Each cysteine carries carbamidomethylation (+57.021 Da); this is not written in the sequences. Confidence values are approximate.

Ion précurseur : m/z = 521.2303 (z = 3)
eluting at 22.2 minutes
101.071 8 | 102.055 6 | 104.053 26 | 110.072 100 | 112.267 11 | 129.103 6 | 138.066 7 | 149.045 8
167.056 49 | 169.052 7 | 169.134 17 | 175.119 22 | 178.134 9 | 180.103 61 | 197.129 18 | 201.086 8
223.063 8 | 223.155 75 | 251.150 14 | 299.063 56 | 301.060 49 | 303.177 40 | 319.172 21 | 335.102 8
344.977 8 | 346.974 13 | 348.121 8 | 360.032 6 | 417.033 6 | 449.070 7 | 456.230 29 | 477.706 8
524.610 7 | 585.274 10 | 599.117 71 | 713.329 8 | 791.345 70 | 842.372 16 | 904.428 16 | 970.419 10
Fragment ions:
* 175.12 = y1
* 319.17 = y3
* 456.23 = y4
* 585.27 = y5
* 713.33 = y6
* 842.37 = y7
* 970.42 = y8
* 348.12 = internal EAM[Oxidation]
* 101.07 = imm(Q)
* 102.06 = imm(E)
* 104.05 = imm(M)
* 110.07 = imm(H)
Call: LMEAM[Oxidation]QEQEHGSR
Confidence: 65%
Other contenders: LM[Oxidation]EAMQEQEHGSR 30%
The fragments leave the site open.
Precursor neutral mass: 1560.669 Da

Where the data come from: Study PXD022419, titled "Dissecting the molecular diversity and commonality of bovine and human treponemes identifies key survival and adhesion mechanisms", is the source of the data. Conditions of this sample: organism: Treponema pedis; material: cell pellet. Proteins were proteolysed with trypsin. These spectra were measured on Q Exactive.